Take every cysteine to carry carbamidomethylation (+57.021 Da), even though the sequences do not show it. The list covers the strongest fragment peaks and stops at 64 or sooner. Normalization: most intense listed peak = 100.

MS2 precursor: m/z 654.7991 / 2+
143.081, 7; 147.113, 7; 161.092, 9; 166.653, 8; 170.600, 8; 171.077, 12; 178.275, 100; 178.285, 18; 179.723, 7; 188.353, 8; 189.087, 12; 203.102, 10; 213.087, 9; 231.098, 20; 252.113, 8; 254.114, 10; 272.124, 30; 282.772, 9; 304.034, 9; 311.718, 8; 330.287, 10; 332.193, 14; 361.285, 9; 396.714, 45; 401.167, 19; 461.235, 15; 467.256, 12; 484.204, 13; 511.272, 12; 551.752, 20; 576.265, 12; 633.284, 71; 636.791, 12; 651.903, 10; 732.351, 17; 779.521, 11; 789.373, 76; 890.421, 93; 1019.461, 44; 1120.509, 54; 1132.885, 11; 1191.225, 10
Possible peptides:
* STTETGVGDEGQK	99%
Modifications: none
Mass error: -0.3 ppm
Bond coverage: 10 of 12
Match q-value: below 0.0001
Taxon: Homo sapiens
Neutral mass: 1307.584 Da
Fragment assignments:
143.081, 7 <?>; 147.113, 7 <y1+>; 161.092, 9 <a2+>; 166.653, 8 <?>; 170.600, 8 <?>; 171.077, 12 <b2-H2O+>; 178.275, 100 <?>; 178.285, 18 <?>; 179.723, 7 <?>; 188.353, 8 <?>; 189.087, 12 <b2+>; 203.102, 10 <internal TT>; 213.087, 9 <internal TE-H2O>; 231.098, 20 <internal TE>; 252.113, 8 <?>; 254.114, 10 <?>; 272.124, 30 <b3-H2O+>; 282.772, 9 <?>; 304.034, 9 <?>; 311.718, 8 <?>; 330.287, 10 <?>; 332.193, 14 <y3+>; 361.285, 9 <?>; 396.714, 45 <?>; 401.167, 19 <b4-H2O+>; 461.235, 15 <y4+>; 467.256, 12 <?>; 484.204, 13 <?>; 511.272, 12 <?>; 551.752, 20 <y11-H2O++>; 576.265, 12 <y5+>; 633.284, 71 <y6+>; 636.791, 12 <?>; 651.903, 10 <?>; 732.351, 17 <y7+>; 779.521, 11 <?>; 789.373, 76 <y8+>; 890.421, 93 <y9+>; 1019.461, 44 <y10+>; 1120.509, 54 <y11+>; 1132.885, 11 <?>; 1191.225, 10 <?>

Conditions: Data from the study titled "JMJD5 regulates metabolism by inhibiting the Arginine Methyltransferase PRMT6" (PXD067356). Organisms in this study: Homo sapiens and Mus musculus. The study asks how the dioxygenase JMJD5 acts on its targets and identifies arginine hydroxylation of ISY1, which then inhibits PRMT6. These runs analyse ISY1 in the presence of wild-type or catalytically dead JMJD5, in triplicate, presumably to detect the JMJD5-dependent hydroxylation. Sample details: genotype: JMJD5 catalytically dead mutant. Digestion enzyme: trypsin. Instrument used: Orbitrap Fusion Lumos. Fragmentation used: HCD.